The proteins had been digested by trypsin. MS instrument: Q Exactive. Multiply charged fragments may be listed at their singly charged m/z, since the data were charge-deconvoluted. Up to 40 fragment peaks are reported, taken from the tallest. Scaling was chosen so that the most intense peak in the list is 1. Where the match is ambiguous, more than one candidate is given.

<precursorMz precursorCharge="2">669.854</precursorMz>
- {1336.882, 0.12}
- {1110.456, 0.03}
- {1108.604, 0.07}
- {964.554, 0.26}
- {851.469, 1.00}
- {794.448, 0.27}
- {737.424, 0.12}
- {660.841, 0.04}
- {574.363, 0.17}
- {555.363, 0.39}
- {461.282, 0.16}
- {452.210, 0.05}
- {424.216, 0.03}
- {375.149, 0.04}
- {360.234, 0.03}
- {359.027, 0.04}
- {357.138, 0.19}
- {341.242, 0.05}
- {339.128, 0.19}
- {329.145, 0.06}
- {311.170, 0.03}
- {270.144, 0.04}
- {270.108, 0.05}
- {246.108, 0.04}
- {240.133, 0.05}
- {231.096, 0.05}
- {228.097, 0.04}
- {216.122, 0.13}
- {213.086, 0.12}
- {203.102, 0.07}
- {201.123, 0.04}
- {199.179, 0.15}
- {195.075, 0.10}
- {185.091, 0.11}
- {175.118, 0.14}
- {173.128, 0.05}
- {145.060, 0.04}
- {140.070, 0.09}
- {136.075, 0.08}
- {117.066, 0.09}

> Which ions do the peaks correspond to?
175.12 y(1) +R, 360.23 y(2) +K[Carbamidomethyl], 461.28 y(3) +T, 574.36 y(4) +I, 737.42 y(5) +Y, 794.45 y(6) +G, 851.47 y(7) +G, 964.55 y(8) +L, 1108.60 y(10) +GS, 231.10 b(2) +ET, 375.15 b(4) +GS, 213.09 b(2)-18, 270.11 b(3)-18, 357.14 b(4)-18, 203.10 a(2), 660.84 precursor-18^2+, 117.07 internal-GS-28, 145.06 internal-GS, 173.13 internal-SL-28, 201.12 internal-SL, 228.10 internal-TGS-18, 246.11 internal-TGS, 136.08 imm Y

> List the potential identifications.
ETGSLGGYITK[Carbamidomethyl]R
Confidence in the match: probable

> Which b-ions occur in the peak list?
b2 and b4.

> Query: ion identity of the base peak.
m/z 851.469: y(7), the last 7 residues (GGYITKR), charge 1+.